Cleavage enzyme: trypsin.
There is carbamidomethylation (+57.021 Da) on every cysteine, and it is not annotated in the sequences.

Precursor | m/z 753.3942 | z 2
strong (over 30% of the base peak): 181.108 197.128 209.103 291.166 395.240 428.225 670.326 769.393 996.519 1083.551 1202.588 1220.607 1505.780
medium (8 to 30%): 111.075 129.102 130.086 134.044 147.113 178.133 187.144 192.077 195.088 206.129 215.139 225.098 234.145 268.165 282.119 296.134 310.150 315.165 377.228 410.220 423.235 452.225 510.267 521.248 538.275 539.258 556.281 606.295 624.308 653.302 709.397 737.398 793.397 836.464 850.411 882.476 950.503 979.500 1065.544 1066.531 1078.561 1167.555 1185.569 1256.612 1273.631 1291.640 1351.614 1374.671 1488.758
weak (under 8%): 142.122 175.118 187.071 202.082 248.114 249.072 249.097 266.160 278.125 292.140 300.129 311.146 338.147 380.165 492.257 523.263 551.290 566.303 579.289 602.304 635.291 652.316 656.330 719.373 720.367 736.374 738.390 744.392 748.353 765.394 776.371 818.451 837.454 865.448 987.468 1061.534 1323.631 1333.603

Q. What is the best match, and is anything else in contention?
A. LTAHSNLVNQHGSK 99%

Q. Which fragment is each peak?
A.
y10	1083.551
y11	1220.607
y4	428.225
y3	291.166
y6	670.326
int(AH)	209.103
y9	996.519
a4	395.240
precursor	1505.780
y7	769.393
b2-H2O	197.128
int(AH-CO)	181.108
y1-H2O	129.102
y12	1291.640
y10-NH3	1066.531
int(HG)	195.088
b4	423.235
int(HS)	225.098
b6	624.308
y6-NH3	653.302
y8	882.476
b7	737.398
y5-NH3	539.258
y12-H2O	1273.631
b5	510.267
y1	147.113
a2	187.144
y10-H2O	1065.544
y2	234.145
b10	1078.561
y5	556.281
b8	836.464
y5-H2O	538.275
int(TAH)	310.150
b6-H2O	606.295
int(HSNL)	452.225
int(AHS)	296.134
y9-NH3	979.500
a7	709.397
int(HGS)	282.119
b2	215.139
int(SNL)	315.165
b9	950.503
y1-NH3	130.086
y13-H2O	1374.671
b3-H2O	268.165
precursor-H2O^2	744.392
int(NQH)	380.165
b7-NH3	720.367
int(SN)	202.082
b10-NH3	1061.534
b5-H2O	492.257
y8-NH3	865.448
y6-H2O	652.316
b8-H2O	818.451
int(AHS-H2O)	278.125
int(TAH-H2O)	292.140

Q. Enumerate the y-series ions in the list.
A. y1, y2, y3, y4, y5, y6, y7, y8, y9, y10, y11 and y12.

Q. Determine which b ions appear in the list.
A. b2, b4, b5, b6, b7, b8, b9 and b10.